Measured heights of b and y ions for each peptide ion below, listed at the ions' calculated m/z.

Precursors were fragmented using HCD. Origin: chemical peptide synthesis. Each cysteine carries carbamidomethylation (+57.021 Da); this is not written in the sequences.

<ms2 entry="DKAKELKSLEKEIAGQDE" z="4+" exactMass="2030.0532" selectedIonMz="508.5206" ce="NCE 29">
<mz_values>148.060 244.129 263.087 315.166 407.245 424.250 443.261 450.761 467.265 504.959 507.303 528.638 547.645 571.824 572.304 590.332 628.674 635.872 685.388 700.393 756.935 792.454 813.483 820.965 884.994</mz_values>
<intensity_values>63 8 36 4 14 3 5 6 7 24 8 25 16 7 8 34 100 5 5 11 9 14 4 13 2</intensity_values>
<annotation>"y1" "b2" "y2" "b3" "b7(2+)" "b11(3+)" "b4" "b8(2+)" "b12(3+)" "b13(3+)" "b9(2+)" "b14(3+)" "b15(3+)" "b10(2+)" "b5" "b16(3+)" "b17(3+)" "b11(2+)" "b6" "b12(2+)" "b13(2+)" "b14(2+)" "b7" "b15(2+)" "b16(2+)"</annotation>
</ms2>

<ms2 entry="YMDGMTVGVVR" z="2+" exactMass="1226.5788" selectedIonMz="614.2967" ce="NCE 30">
<mz_values>175.119 274.187 295.111 373.256 410.138 430.277 467.159 529.346 630.393 761.434 818.455 933.482 1064.523</mz_values>
<intensity_values>8 4 12 2 7 16 4 13 34 8 34 100 13</intensity_values>
<annotation>"y1" "y2" "b2" "y3" "b3" "y4" "b4" "y5" "y6" "y7" "y8" "y9" "y10"</annotation>
</ms2>

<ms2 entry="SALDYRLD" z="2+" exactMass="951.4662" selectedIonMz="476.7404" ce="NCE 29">
<mz_values>134.045 159.076 247.129 272.160 387.187 397.706 403.230 433.224 566.293 681.320 706.352 794.404 865.441</mz_values>
<intensity_values>2 53 2 9 5 24 7 1 72 100 3 79 4</intensity_values>
<annotation>"y1" "b2" "y2" "b3" "b4" "y6(2+)" "y3" "y7(2+)" "y4" "y5" "b6" "y6" "y7"</annotation>
</ms2>

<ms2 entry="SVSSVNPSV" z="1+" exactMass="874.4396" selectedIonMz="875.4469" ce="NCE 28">
<mz_values>187.108 205.118 274.140 302.171 361.172 416.214 460.240 515.282 574.283 602.314 671.336 689.346 758.368</mz_values>
<intensity_values>16 9 15 100 14 92 19 3 39 3 7 9 3</intensity_values>
<annotation>"b2" "y2" "b3" "y3" "b4" "y4" "b5" "y5" "b6" "y6" "b7" "y7" "b8"</annotation>
</ms2>